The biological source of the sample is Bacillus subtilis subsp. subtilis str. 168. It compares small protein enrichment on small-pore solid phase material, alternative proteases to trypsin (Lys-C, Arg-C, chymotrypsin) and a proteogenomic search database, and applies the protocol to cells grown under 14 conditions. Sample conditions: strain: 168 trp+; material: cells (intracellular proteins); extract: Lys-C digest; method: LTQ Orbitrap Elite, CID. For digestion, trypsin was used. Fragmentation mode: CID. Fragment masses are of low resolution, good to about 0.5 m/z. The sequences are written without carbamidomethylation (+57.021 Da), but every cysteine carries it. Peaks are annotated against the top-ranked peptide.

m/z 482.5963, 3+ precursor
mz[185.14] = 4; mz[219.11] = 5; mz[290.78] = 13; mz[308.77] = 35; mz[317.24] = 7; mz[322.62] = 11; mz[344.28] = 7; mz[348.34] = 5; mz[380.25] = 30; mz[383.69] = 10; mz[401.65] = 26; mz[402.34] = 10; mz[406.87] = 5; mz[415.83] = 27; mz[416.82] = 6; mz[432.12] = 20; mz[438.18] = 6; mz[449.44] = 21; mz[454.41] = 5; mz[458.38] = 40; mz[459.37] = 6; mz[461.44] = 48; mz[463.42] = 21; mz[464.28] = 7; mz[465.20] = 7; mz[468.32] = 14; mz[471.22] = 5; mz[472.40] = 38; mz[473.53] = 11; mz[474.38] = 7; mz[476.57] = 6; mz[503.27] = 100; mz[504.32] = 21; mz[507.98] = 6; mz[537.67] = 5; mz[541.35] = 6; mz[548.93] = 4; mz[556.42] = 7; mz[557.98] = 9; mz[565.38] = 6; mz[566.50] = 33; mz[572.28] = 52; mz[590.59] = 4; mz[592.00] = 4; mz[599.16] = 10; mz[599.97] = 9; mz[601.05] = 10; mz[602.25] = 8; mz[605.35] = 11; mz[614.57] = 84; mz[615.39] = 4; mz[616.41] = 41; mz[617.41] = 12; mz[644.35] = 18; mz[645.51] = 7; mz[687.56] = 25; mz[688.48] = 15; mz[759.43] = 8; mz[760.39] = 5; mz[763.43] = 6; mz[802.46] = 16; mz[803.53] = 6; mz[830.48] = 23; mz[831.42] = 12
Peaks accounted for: y3 +AVK 317.24, y4 +D 432.12, y5 +A 503.27, y6 +L 616.41, y6(2+) 308.77, y7(2+) +A 344.28, y8 +D 802.46, y8(2+) 401.65, y11(2+) +RGV 557.98, y12(2+) +L 614.57, b2 +AM[Oxidation] 219.11, b6 644.35, b6(2+) 322.62, b7 +D 759.43, b7(2+) 380.25, b8 +A 830.48, b8(2+) 415.83, b9(2+) +L 472.40, b10(2+) +A 507.98, b11(2+) +D 565.38, b12(2+) +A 601.05, y12-18(2+) 605.35, b9-18(2+) 463.42, y5 isotope 504.32, y6 isotope 617.41, b6 isotope 645.51, b7 isotope 760.39, y8 isotope 803.53, b8 isotope 831.42
Proposed peptide: AM[Oxidation]LRGVDALADAVK, 99%
Mods: oxidation on M2
Share of listed intensity explained: 59%
Bond coverage: 9 of 13
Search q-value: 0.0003
Species: Bacillus subtilis
Measured neutral mass: 1444.767 Da
Order not fixed by the main ion series: A1-M2, R4-V6, V13-K14